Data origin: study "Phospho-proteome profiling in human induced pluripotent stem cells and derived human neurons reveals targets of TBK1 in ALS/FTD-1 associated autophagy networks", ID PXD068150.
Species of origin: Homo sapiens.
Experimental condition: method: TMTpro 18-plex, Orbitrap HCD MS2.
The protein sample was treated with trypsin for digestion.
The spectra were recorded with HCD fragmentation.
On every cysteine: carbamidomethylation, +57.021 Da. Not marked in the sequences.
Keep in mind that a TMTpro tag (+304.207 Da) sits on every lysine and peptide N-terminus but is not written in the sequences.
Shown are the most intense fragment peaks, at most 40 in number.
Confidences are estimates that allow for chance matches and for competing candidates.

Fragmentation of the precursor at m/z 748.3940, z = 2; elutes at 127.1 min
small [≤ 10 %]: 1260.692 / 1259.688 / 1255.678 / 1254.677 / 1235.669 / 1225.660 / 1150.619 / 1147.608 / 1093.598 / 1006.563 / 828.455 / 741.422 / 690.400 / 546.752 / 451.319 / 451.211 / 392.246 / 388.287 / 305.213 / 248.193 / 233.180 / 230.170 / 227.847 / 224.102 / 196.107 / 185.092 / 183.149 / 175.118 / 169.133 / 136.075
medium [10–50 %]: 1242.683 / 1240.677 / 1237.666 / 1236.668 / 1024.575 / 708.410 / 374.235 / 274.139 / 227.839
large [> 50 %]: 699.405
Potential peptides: {"S(ph)PVSTRPLPSA": "60%"}
Identified fragments: 274.139 -> y3, 741.422 -> y7, 828.455 -> y8, 1024.575 -> y10, 1006.563 -> y10-H2O, 699.405 -> parent-H3PO4^2+, 305.213 -> cleaved tag